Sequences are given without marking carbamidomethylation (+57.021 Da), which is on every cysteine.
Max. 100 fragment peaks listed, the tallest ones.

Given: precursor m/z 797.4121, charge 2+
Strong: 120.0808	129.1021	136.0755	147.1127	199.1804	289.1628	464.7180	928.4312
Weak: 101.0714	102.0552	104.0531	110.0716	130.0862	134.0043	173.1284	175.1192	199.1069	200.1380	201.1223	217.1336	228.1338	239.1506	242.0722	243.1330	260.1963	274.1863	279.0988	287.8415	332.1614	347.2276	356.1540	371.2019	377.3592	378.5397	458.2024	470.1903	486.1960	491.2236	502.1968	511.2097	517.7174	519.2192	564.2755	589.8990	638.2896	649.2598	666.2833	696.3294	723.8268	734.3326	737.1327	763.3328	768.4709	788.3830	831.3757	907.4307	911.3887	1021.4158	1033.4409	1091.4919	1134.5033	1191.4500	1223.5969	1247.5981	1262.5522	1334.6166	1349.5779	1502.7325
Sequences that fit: {"VRN(deam)NYDEEIISLK": 0.95}
Mods: deamidation on N3 | Elemental formula: C69H112N18O25 | Calculated monoisotopic mass: 1592.8046 Da | Mass error: +3.2 ppm | Bonds covered: 7 of 12 | Protein match: Desmoplakin (DSP, P15924) | Species: Homo sapiens | Neutral mass: 1592.810 Da | Residues whose order the peaks leave open: V1-N3, N4-D6
Peak assignments:
136.0755: imm Y
129.1021: y1-H2O
147.1127: y1
1134.5033: b9
371.2019: b3
347.2276: y3
1021.4158: b8
260.1963: y2
130.0862: y1-NH3
1223.5969: y10
1247.5981: b10
1334.6166: b11
239.1506: b2-NH3
102.0552: imm E
763.3328: b6
511.2097: b8 2+

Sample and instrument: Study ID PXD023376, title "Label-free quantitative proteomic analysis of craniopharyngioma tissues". The sample originates from Homo sapiens. The sample: material: tumor tissue; clinical group: adamantinomatous craniopharyngioma. Proteins were proteolysed with trypsin. Tandem mass spectra were obtained on Q Exactive Plus by means of HCD fragmentation.